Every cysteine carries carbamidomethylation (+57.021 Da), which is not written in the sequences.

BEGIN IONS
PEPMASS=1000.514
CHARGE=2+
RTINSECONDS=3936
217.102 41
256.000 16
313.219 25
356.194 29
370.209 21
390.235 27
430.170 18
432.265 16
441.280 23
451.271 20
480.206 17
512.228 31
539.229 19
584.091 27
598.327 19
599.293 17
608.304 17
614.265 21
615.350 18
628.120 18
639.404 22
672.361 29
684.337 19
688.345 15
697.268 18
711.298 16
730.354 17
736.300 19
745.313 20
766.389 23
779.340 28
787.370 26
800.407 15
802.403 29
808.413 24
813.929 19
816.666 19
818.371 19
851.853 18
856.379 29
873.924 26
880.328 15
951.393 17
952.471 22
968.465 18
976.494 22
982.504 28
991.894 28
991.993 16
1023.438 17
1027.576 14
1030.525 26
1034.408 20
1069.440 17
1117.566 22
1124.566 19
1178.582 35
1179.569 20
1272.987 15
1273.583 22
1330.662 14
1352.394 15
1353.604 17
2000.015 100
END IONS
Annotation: y4 (390.235), y6 +PQ (615.350), y7 +G (672.361), y10 +MVQ (1030.525), y11 +S (1117.566), y15 2+ (766.389), b5 (356.194), y6-NH3 (598.327), b6-H2O (451.271), b9-H2O (808.413), b11-H2O (952.471), p-NH3 2+ (991.993), p (2000.015)
Rank 1: GVGAALDELGSMVQGPQGSVK - 90%
PTMs: none; Intensity explained: 26%; Backbone bonds with an ion: 7 of 20; Protein's organism: Chlamydomonas reinhardtii; Residues the ladder does not order: G1-A5, D7-G10, M12-Q14, P16-Q17, G18-K21

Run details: The digest was prepared with trypsin. The instrument was Q Exactive.